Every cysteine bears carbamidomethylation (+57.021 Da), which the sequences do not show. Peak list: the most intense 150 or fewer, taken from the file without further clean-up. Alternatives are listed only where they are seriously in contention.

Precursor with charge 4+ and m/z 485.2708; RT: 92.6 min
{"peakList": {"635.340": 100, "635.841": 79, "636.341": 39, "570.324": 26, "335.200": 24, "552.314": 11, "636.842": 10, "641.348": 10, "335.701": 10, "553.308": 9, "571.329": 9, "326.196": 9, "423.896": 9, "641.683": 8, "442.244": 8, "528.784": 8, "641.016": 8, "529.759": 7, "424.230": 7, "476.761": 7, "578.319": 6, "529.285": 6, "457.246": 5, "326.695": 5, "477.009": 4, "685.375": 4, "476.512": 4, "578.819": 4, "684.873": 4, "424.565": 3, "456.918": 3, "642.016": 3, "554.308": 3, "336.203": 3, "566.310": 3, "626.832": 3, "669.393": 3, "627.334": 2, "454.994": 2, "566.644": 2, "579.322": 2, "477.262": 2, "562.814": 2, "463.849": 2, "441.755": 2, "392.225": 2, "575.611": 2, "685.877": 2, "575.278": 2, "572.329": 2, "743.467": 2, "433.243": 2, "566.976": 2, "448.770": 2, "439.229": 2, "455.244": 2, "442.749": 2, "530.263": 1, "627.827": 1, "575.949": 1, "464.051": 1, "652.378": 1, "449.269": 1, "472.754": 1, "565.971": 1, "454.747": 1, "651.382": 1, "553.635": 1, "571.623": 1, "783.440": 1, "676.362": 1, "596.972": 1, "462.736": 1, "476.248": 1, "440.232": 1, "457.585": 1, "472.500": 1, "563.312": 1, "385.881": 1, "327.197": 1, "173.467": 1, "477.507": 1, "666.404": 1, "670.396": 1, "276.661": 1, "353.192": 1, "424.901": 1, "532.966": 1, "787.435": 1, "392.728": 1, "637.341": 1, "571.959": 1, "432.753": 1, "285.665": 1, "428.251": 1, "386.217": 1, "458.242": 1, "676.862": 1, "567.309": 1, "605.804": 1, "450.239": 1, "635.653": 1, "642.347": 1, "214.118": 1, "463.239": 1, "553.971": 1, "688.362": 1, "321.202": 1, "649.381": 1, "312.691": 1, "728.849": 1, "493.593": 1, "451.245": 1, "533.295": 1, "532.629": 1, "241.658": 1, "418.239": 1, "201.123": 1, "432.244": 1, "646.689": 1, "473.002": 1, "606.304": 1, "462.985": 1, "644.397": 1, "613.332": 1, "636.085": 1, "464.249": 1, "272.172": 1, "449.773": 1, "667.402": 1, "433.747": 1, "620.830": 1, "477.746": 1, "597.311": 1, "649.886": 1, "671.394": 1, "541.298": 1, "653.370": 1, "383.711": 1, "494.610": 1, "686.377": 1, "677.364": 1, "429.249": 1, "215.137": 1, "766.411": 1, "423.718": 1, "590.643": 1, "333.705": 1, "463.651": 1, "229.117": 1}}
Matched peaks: y7^2+ = 392.225, y8^2+ = 448.770, y9^2+ = 528.784, y10^2+ = 578.319, y10^3+ = 385.881, y11^2+ = 635.340, y11^3+ = 423.896, y12^2+ = 684.873, y12^3+ = 456.918, y13^3+ = 494.610, y14^3+ = 532.629, y15^3+ = 566.310, b4 = 457.246, b5 = 570.324, b6 = 669.393, b7 = 783.440, y7-NH3^2+ = 383.711, y11-NH3^2+ = 626.832, y12-NH3^2+ = 676.362, b4-H2O = 439.229, b5-H2O = 552.314, b6-H2O = 651.382, b7-NH3 = 766.411, parent^3+ = 646.689, internal VN = 214.118, internal LT = 215.137, internal TNLV = 428.251, y10^3+ iso1 = 386.217, y7^2+ iso1 = 392.728, y11^3+ iso1 = 424.230, y11^3+ iso2 = 424.565, y11^3+ iso3 = 424.901, y8^2+ iso1 = 449.269, y8^2+ iso2 = 449.773, y9^2+ iso1 = 529.285, y14^3+ iso1 = 532.966, y15^3+ iso1 = 566.644, y15^3+ iso2 = 566.976, y15^3+ iso3 = 567.309, b5 iso1 = 571.329, b5 iso2 = 572.329, y10^2+ iso1 = 578.819, y10^2+ iso2 = 579.322, y11-NH3^2+ iso1 = 627.334, y11^2+ iso1 = 635.841, y11^2+ iso2 = 636.341, y11^2+ iso3 = 636.842, b6 iso1 = 670.396, b6 iso2 = 671.394, y12-NH3^2+ iso1 = 676.862, y12-NH3^2+ iso2 = 677.364, y12^2+ iso1 = 685.375, y12^2+ iso2 = 685.877, y12^2+ iso3 = 686.377
Rank 1: QLTNLVNVCLGSHINKK
Confidence in the match: 0.99
Competing matches: -
Mods: only the fixed ones
Molecular formula: C83H144N26O25S
Error: +1.3 ppm
Matched intensity: 66%
Protein match: Syndetin (Vps50, Q8CI71)
Position in protein: 931-947
Order not shown by the fragments: Q1-L2, G11-K17

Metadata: The material is from Mus musculus. Sample details: run type: fraction series; strain: C57BL/6; material: hippocampus; extract: synaptosome fraction; treatment: DSSO cross-linking; fraction: SCX fraction 19. Cleaved with trypsin. The spectra come from LTQ Orbitrap Elite, and fragmentation was by CID.